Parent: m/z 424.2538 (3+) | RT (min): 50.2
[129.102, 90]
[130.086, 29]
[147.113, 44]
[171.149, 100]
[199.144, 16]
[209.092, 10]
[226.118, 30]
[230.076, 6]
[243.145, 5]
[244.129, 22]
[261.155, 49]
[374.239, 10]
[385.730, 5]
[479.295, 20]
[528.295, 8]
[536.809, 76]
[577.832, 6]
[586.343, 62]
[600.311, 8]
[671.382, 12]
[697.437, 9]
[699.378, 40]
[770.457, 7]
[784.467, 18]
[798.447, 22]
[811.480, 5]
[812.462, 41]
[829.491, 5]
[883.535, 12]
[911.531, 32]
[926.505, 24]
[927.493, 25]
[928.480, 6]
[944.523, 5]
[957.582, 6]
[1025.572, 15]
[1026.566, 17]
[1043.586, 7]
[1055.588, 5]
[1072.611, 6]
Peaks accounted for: {"147.113": "y1", "261.155": "y2", "374.239": "y3", "957.582": "y8", "479.295": "y8 2+", "1072.611": "y9", "536.809": "y9 2+", "586.343": "y10 2+", "199.144": "b2", "798.447": "b7", "129.102": "y1-H2O", "130.086": "y1-NH3", "243.145": "y2-H2O", "244.129": "y2-NH3", "1055.588": "y9-NH3", "528.295": "y9-NH3 2+", "577.832": "y10-NH3 2+", "171.149": "a2", "770.457": "a7", "230.076": "int. DN"}
Best match: VVDNLRTVINK (confidence 99%)
PTMs: none; Molecular formula: C55H99N17O17; Monoisotopic mass: 1269.7405 Da; Cleavages seen: 7 of 10; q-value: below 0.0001; Protein: Beta-galactosidase (LOC113504558, A0A7E5WQU6); Location: 928-938; Species: Trichoplusia ni; Observed mass: 1269.740 Da; Stretches of unproven order: N4-T7

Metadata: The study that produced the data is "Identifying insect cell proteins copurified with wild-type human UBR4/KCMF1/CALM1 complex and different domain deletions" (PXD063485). The sample is from Trichoplusia ni. Experimental condition: strain: High Five cells; material: purified recombinant human UBR4/KCMF1/CALM1 complex with copurified insect proteins; extract: HisTrap affinity and size-exclusion purification. Peptides were generated by digestion with trypsin. The fragmentation method was HCD, and the measurements were made on Orbitrap Exploris 480.